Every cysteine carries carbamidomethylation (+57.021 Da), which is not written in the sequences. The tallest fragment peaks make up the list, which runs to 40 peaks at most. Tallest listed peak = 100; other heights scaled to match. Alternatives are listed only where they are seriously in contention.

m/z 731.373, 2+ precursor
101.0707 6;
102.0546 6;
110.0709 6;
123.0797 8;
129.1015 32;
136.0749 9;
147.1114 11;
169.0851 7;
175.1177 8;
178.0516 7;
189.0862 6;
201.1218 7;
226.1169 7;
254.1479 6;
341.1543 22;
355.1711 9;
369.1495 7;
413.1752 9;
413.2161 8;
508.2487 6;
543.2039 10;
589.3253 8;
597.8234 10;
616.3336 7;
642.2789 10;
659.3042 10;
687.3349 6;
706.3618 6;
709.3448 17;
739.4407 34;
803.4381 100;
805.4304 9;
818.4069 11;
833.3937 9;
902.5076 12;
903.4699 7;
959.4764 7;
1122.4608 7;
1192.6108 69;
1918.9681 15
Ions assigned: 102.0546 immonium E, 175.1177 y1, 189.0862 b2, 508.2487 y4, 543.2039 b6-NH3, 739.4407 y7-CH4SO, 803.4381 y7, 902.5076 y8
Leading candidate: TSENGAVPVVSVM[Oxidation]R
Confidence: 0.90
Mods: oxidation on M13
Chemical formula: C60H104N18O22S
Calculated monoisotopic mass: 1460.7293 Da
Matched intensity: 33%
Backbone bonds with an ion: 5 of 13
Neutral mass: 1460.731 Da
Order not fixed by the main ion series: T1-S2, E3-A6, P8-V10, S11-M13

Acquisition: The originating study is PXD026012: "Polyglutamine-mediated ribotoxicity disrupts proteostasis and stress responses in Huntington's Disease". Organisms in this study: Homo sapiens and Mus musculus. The study asks how polyglutamine-expanded huntingtin disrupts translation, leading to ribosome pausing, collisions and eIF5A depletion in Huntington's disease models. Proteomics was done on isolated polysomes, including RNase-digested polysomes, and on detergent-resistant aggregate fractions from HD mouse brain and cultured cells. Digestion: trypsin. Where isotope peaks gave a fragment's charge, it was converted to its singly charged m/z.